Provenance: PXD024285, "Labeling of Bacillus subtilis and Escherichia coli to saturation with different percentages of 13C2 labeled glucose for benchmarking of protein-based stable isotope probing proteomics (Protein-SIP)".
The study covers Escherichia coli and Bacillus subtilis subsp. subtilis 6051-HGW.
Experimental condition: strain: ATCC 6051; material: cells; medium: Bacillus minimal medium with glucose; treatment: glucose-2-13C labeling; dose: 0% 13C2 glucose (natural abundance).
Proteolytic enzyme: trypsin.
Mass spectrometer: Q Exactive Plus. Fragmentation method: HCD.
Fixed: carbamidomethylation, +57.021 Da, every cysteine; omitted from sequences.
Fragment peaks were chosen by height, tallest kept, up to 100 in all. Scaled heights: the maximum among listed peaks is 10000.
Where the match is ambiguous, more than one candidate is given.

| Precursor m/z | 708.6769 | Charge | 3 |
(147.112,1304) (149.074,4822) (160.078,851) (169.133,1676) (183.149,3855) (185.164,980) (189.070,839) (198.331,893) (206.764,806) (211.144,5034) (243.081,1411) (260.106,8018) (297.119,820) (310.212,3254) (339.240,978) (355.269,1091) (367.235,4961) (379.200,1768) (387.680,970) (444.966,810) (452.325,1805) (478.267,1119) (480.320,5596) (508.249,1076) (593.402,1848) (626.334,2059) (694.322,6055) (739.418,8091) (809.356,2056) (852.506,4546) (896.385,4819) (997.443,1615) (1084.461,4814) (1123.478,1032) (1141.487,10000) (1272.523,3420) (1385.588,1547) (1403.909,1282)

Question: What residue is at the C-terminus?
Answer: It is lysine (K).

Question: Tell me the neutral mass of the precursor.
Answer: Mass (neutral) 2123.009 Da, computed as (m/z − 1.00728) × 3.

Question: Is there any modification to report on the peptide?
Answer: None to report.

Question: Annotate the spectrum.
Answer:
y1 +K 147.112
y3 +TM 379.200
y4 +E 508.249
y5 +W 694.322
y6 +D 809.356
y7 +S 896.385
y8 +T 997.443
y9 +S 1084.461
y10 +G 1141.487
y11 +M 1272.523
b2 +MQ 260.106
b6 626.334
b7 +I 739.418
b8 +I 852.506
y10-H2O 1123.478
b2-NH3 243.081
internal-PL-CO 183.149
internal-MG 189.070
internal-PL 211.144
internal-PLV 310.212
internal-PLVG 367.235
internal-PLVGI 480.320
internal-PLVGII 593.402

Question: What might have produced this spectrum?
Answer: MQPLVGIIMGSTSDWETMK
Confidence: confident
Lower-ranked matches: none found

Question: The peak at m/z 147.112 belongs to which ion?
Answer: The peak at m/z 147.112 belongs to y1, i.e. the last residue (K), charge 1+.